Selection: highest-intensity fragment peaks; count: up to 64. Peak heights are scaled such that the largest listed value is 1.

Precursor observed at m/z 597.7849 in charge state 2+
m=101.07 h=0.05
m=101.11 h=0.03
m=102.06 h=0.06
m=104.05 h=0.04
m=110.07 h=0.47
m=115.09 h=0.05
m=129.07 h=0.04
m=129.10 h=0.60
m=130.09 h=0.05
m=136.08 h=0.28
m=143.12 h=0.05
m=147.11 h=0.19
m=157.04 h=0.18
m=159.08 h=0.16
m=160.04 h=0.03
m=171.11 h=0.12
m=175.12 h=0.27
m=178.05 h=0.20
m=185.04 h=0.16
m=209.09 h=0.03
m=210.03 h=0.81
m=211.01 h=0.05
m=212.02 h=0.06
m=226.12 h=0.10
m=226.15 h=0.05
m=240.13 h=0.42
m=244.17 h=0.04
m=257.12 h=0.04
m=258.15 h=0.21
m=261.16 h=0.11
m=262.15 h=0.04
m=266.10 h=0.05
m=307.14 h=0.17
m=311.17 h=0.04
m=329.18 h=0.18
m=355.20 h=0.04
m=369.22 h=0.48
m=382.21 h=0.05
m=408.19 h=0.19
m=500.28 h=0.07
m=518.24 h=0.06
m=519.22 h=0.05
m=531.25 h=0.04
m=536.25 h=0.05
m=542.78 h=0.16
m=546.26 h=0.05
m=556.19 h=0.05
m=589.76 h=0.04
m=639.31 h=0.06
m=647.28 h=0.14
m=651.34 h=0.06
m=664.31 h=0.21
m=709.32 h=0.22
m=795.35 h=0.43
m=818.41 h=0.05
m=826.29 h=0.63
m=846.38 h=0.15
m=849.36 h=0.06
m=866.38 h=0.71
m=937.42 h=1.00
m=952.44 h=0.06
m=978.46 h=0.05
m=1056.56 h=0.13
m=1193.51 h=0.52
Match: ASVAAMQQTC[Carbamidomethyl]K, very high, 99%
Error: +1.6 ppm
Cleavages seen: 9 of 10
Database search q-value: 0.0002
Taxon: Acanthamoeba castellanii
Neutral mass: 1193.555 Da
Peak labels:
y1: 147.11
y2: 307.14
y3: 408.19
y4: 536.25
y5: 664.31
y6: 795.35
y7: 866.38
y8: 937.42
b2: 159.08
b3: 258.15
b4: 329.18
y1-H2O: 129.10
y1-NH3: 130.09
y4-H2O: 518.24
y4-NH3: 519.22
y5-NH3: 647.28
y7-NH3: 849.36
b3-H2O: 240.13
b4-H2O: 311.17
b5-H2O: 382.21
Q immonium: 101.07
K immonium: 101.11
M immonium: 104.05

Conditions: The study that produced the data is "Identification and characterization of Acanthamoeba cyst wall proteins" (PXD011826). Organism: Acanthamoeba castellanii str. Neff. The sample: strain: Neff; material: purified mature cyst walls. Enzyme used for proteolysis: trypsin.